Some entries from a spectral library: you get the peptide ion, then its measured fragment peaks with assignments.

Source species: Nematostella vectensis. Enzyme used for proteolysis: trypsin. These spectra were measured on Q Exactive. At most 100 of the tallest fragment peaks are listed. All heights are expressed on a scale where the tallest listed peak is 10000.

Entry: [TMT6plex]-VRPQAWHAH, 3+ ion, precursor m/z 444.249
110.071:10000 imm H
112.087:101 imm R-17
156.076:6318 y_1
159.091:726 imm W
166.061:132
175.118:133
181.108:277
192.076:111
209.103:598 y_2-18
222.102:339
227.113:943 y_2
230.169:342 whole tag
324.144:115 int. WH
329.237:188 b_1
395.181:107 int. AWH
468.312:361 b_2-17
485.338:111 b_2
552.322:105
693.422:165 b_4-17
753.491:724 a_5
764.459:285 b_5-17
781.486:671 b_5
798.511:117
855.534:275
919.500:181
931.579:132
939.570:2142 a_6
947.493:136
947.572:170
950.538:141 b_6-17
967.564:1788 b_6
975.566:143
1059.602:320
1076.628:3142 a_7
1104.624:1366 b_7
1175.658:221 b_8
1193.671:473
Assignment confidence: firm, 99%

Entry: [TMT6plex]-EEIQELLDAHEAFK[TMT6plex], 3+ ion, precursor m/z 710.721
101.071:546 imm Q
102.055:1073 imm E
110.071:10000 imm H
112.075:155
120.080:950 imm F
125.646:173
136.075:843
140.046:187
151.600:191
156.076:217
159.091:278
166.060:276
175.118:773
176.159:279
181.107:751 int. AH-28
188.158:214
192.076:320
197.128:209
201.122:185 int. LD-28
209.102:1689 int. AH
215.138:294 int. EI-28
229.117:534 int. LD
230.169:3154 whole tag
233.128:337
239.113:350 int. HE-28
241.081:239
243.132:285 int. EI
248.180:391
249.097:524 int. HE-18
258.107:490 int. QE
267.108:1071 int. HE
282.450:213
288.951:268
290.845:179
320.133:320 int. AHE-18
324.128:261 int. DAH
331.216:296 a_1
338.143:615 int. AHE
342.200:497 int. LLD
359.210:632 b_1
371.191:232 int. EIQ
375.922:188
376.274:2861 y_1
377.964:181
386.259:188
412.733:364
421.739:271 y_5-18^2+
429.723:765
433.296:335
453.168:222 int. DAHE
467.952:214
488.252:1877 b_2
521.289:349
523.341:2812 y_2
523.778:275 y_7^2+
530.347:438
573.342:371 a_3
584.916:224
594.379:4595 y_3
601.336:2225 b_3
612.235:219
637.361:220
661.390:222
691.361:307
705.408:710 y_4-18
719.354:592
723.421:5200 y_4
729.394:3147 b_4
754.893:321
830.444:443 a_5
858.436:5151 b_5
860.482:2939 y_5
931.512:637
931.523:335 y_6
944.518:258
954.491:296 b_6-17
971.522:2351 b_6
987.008:489
1046.540:581 y_7
1084.598:770 b_7
1160.620:350
1199.630:2642 b_8
1270.667:1448 b_9
1326.461:252
1407.721:634 b_10
1420.789:326
1536.763:700 b_11
1607.804:488 b_12
Assignment confidence: firm, 99%

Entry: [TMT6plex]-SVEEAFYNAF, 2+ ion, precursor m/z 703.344
102.055:190 imm E
110.071:188
119.049:255
120.080:6968 imm F
136.075:10000 imm Y
141.065:356
147.043:130
158.092:1198 int. NA-28
166.086:1560 y_1
175.118:163
176.159:118
186.086:1122 int. NA
191.117:242
230.169:632 whole tag
233.091:360
237.122:767 y_2
250.118:212 int. YN-28
261.086:367
278.112:1720 int. YN
283.143:696 int. FY-28
288.133:150
289.206:134 a_1
304.127:469
311.137:248 int. FY
317.201:584 b_1
332.123:126
334.138:117 y_3-17
337.680:276
349.149:482 int. YNA
373.199:344
388.274:262 a_2
416.269:632 b_2
425.180:143 int. FYN
451.196:419
496.217:134 y_4-18
517.315:187 a_3
545.311:1321 b_3
620.803:343
646.358:681 a_4
673.355:105
674.353:4590 b_4
699.383:102
717.394:1009 a_5
727.379:330 b_5-18
744.389:139
745.389:9014 b_5
846.451:110
848.465:101
864.462:1616 a_6
874.446:309 b_6-18
892.457:5918 b_6
1027.524:362 a_7
1055.519:641 b_7
1169.564:334 b_8
Assignment confidence: firm, 99%

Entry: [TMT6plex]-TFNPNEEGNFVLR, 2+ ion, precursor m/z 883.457
101.071:369
102.055:367 imm E
110.071:4775
112.087:723 imm R-17
115.086:510
116.071:382
120.081:2827 imm F
133.043:764
136.075:1469
138.055:850
140.047:5757
150.055:667
156.113:522
158.092:704 y_1-17
158.136:522
164.047:994
168.065:1552
172.071:335 int. GN
173.128:339
173.149:424
175.118:6455 y_1
175.156:646
176.159:2198
181.097:325
182.057:598
188.159:1266
212.102:826 int. NP
229.166:418
230.169:10000 whole tag
248.180:1193
266.078:953
271.176:662 y_2-17
284.089:635
287.190:797
289.092:435
303.221:1583 a_1
307.104:1825
313.206:332
319.140:364 int. GNF
325.115:697
331.197:516
331.216:3911 b_1
341.146:629 int. PNE
343.254:466
345.195:320
351.198:593
355.194:1126
369.209:1191
376.274:1865
393.232:604
450.290:1003 a_2
460.276:389 b_2-18
466.737:617
469.155:334
470.187:401 int. PNEE
473.329:492
478.284:2423 b_2
513.251:329
531.261:544
534.339:468 y_4
564.334:1072 a_3
573.308:479
575.377:348
592.326:4160 b_3
624.225:380
631.357:393 y_5-17
659.364:354
689.380:391 b_4
690.322:864
705.402:3037 y_6
716.334:474
732.408:624
803.421:745 b_5
819.409:589
834.440:1692 y_7
851.500:428
861.440:500
896.503:734
932.464:1111 b_6
963.483:646 y_8
1060.499:530 y_9-17
1077.525:664 y_9
1118.522:423 b_8
1157.541:428
1165.641:1019
1174.582:5513 y_10
1232.562:928 b_9
1286.543:370
1288.616:2386 y_11
1299.585:381
1379.639:573 b_10
1435.689:2404 y_12
1439.786:393
1478.706:553 b_11
1536.738:1126
1590.742:746
1599.752:338
1607.775:993
1608.775:4614
1747.881:815
Assignment confidence: firm, 99%

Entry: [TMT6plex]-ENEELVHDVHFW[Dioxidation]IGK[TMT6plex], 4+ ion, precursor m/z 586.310
102.055:1956 imm E
103.054:170
110.071:10000 imm H
120.080:9149 imm F
136.075:173
146.059:474
148.038:195
156.076:304
158.059:748
166.060:426
173.070:1683
175.086:754
175.118:265
176.159:317
188.158:167
191.081:732
191.117:334
201.065:240
209.139:335 int. VH-28
219.075:215
220.107:210
230.169:1923 whole tag
237.133:1096 int. VH
253.092:2021 int. HD
257.138:564 int. HF-28
257.151:167
268.148:350
269.127:227
276.167:170
285.133:468 int. HF
288.202:150
301.652:194
322.153:391
324.165:302
331.106:559
334.149:667
338.132:239
348.135:168
352.160:2323 int. VHD
359.210:340 b_1
366.143:226 int. FW[Dioxidation]
376.274:2826 y_1
380.155:462
384.201:386 int. VHF
432.293:225
433.295:9467 y_2
451.228:165 int. VHDV
458.271:173
461.221:457
467.251:619 y_9^3+
473.254:876 b_2
489.219:831 int. HDVH
489.357:197
499.226:282 int. DVHF
503.202:599 int. HFW[Dioxidation]
515.786:208
526.781:171
545.375:175
546.379:7971 y_3
556.363:1183
574.298:671 a_3
584.358:456
588.285:197
597.791:184
601.384:1971
602.297:2186 b_3
607.320:365
608.292:327
636.287:376
715.406:237
717.295:249
730.335:219
731.338:5663 b_4
746.436:1282 y_4-18
764.447:735 y_4
816.427:601 a_5
836.341:336
844.421:3824 b_5
854.354:994
893.503:331
911.513:450 y_5
915.493:178 a_6
943.489:2682 b_6
953.421:155
1030.558:161
1048.570:311 y_6
1080.545:1109 b_7
1123.591:407
1171.679:463
1195.573:8538 b_8
1266.647:1109 a_9
1294.642:3954 b_9
1381.716:208 y_9-18
1400.726:320
1403.705:1987 a_10
1413.691:239 b_10-18
1431.701:2089 b_10
1550.773:407 a_11
1578.769:231 b_11
1778.828:191 b_12-18
Assignment confidence: good, 90%